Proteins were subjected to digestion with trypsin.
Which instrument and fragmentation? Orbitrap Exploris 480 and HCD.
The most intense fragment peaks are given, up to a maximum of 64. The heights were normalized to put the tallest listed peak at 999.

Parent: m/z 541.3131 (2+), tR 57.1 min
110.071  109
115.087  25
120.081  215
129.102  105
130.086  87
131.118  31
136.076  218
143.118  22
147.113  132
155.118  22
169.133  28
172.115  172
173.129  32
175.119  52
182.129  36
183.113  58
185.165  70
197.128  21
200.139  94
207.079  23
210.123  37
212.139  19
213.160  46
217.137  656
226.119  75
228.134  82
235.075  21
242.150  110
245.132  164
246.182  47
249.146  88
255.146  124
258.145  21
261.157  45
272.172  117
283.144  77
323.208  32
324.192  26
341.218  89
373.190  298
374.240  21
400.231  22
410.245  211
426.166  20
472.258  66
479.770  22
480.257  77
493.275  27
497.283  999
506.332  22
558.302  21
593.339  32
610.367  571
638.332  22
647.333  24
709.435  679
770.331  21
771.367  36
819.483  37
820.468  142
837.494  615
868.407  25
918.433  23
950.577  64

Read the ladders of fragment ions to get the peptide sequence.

With a charge of 2+, the precursor at m/z 541.3131 amounts to 1080.612 Da as a neutral molecule.

From a start of water plus a proton (19.018), the y ions read from the C-terminal end:
y1 175.119: +156.101 = R
y2 272.172: +97.053 = P
y3 400.231: +128.059 = Q
y4 497.283: +97.052 = P
y5 610.367: +113.084 = L/I
y6 709.435: +99.068 = V
y7 837.494: +128.059 = Q
y8 950.577: +113.083 = L/I
End of the y ladder to MH+: 131.04 = M

b series read N-terminus first; origin at a proton (1.007):
b2 245.132: +244.125 = a gap that could be F + P, or L/I + M
b3 373.190: +128.058 = Q
b4 472.258: +99.068 = V

Spectrum assigned to MLQVLPQPR (calc. 1080.611 Da). The mass differences alone cannot distinguish L from I.

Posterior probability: 0.99
Fragment matches: 175.119: y1, 272.172: y2, 400.231: y3, 497.283: y4, 249.146: y4²⁺, 610.367: y5, 709.435: y6, 837.494: y7, 950.577: y8, 245.132: b2, 373.190: b3, 472.258: b4, 255.146: y2-NH3, 480.257: y4-NH3, 593.339: y5-NH3, 820.468: y7-NH3, 217.137: a2, 185.165: int VL-CO, 200.139: int QV-CO, 213.160: int VL, 226.119: int PQ, 228.134: int QV, 242.150: int LQ, 341.218: int LQV